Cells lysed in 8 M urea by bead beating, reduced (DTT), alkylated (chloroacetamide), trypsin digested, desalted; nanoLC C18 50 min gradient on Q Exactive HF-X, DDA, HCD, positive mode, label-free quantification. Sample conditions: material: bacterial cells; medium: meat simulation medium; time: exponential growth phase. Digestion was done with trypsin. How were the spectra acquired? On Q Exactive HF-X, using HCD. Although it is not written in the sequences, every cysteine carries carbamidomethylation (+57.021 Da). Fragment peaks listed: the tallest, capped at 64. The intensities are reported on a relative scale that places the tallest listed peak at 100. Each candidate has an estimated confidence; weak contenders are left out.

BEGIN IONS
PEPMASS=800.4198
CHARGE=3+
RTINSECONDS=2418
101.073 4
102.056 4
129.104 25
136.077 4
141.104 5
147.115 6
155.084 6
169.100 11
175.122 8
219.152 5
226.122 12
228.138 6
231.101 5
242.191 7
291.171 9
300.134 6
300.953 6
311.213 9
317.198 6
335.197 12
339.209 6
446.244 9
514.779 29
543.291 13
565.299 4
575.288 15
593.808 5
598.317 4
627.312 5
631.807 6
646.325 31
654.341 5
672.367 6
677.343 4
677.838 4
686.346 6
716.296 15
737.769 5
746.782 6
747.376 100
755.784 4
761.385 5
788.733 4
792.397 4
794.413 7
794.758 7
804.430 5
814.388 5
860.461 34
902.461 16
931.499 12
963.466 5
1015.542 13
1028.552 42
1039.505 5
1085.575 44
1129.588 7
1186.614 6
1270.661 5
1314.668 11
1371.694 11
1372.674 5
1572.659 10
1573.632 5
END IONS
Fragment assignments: 175.122 -> y1, 317.198 -> y3, 446.244 -> y4, 575.288 -> y5, 646.325 -> y6, 747.376 -> y7, 860.461 -> y8, 931.499 -> y9, 1028.552 -> y10, 514.779 -> y10²⁺, 1085.575 -> y11, 543.291 -> y11²⁺, 1270.661 -> y13, 242.191 -> b2, 672.367 -> b6, 902.461 -> b8, 1015.542 -> b9, 1129.588 -> b10, 565.299 -> b10²⁺, 1186.614 -> b11, 593.808 -> b11²⁺, 1314.668 -> b12, 1371.694 -> b13, 686.346 -> b13²⁺, 598.317 -> y12-H2O²⁺, 627.312 -> y13-NH3²⁺, 677.343 -> b13-H2O²⁺, 677.838 -> b13-NH3²⁺, 761.385 -> b15-H2O²⁺, 794.413 -> parent-H2O³⁺, 141.104 -> int. PA-CO, 155.084 -> int. GP, 169.100 -> int. PA, 226.122 -> int. GPA, 228.138 -> int. IN, 231.101 -> int. TE, 300.134 -> int. NGQ, 339.209 -> int. GPAI, 101.073 -> Imm-Q, 102.056 -> Imm-E
Peptide call: LKATEETEINGQGPAITAEEAAR (confidence 0.99)
Calculated monoisotopic mass: 2398.1976 Da | Error: +16.6 ppm | Explained intensity: 76% | Measured neutral mass: 2398.238 Da | Order not fixed by the main ion series: L1-K2, A3-E6, T7-E8